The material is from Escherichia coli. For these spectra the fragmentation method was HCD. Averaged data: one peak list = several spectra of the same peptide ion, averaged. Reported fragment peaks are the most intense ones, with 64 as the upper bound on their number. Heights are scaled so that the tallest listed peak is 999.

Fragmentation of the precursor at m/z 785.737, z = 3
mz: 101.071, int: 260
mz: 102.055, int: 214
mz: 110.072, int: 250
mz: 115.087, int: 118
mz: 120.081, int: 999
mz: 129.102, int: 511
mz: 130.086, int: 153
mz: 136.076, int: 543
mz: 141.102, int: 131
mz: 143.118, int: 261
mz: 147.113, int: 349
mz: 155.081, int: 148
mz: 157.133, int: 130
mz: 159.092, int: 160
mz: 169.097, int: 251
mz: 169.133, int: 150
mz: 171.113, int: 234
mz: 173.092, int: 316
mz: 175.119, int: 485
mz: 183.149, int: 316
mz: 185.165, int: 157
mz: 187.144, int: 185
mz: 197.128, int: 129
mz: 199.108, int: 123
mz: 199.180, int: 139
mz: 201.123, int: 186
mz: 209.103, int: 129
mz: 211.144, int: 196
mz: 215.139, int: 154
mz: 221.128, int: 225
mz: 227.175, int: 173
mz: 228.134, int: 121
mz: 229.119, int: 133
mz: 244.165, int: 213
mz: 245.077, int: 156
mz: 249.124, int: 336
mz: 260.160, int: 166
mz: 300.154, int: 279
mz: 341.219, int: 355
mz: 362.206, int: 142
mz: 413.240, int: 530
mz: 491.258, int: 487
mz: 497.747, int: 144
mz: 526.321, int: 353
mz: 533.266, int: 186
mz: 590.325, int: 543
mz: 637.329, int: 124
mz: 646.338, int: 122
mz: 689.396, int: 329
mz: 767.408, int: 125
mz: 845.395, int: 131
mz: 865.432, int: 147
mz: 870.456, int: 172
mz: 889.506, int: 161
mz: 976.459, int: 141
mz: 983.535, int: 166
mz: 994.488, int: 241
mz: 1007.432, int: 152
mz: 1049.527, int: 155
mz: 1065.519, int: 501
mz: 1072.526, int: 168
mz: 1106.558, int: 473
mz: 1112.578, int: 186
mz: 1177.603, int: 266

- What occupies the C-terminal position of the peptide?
  Arginine, written R.

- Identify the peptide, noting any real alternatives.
  AHIVDTLDEALAGC[Carbamidomethyl]SLVVGTSAR, 0.99

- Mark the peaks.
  {"y1": 175.119, "y5": 491.258, "y6": 590.325, "y7": 689.396, "y9": 889.506, "y10": 1049.527, "y11": 1106.558, "y12": 1177.603, "b2": 209.103, "b6": 637.329, "b8": 865.432, "b9": 994.488, "b9^2": 497.747, "b10": 1065.519, "b10^2": 533.266, "b9-H2O": 976.459, "immonium E": 102.055, "immonium H": 110.072}

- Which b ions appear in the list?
  b2, b6, b8, b9 and b10.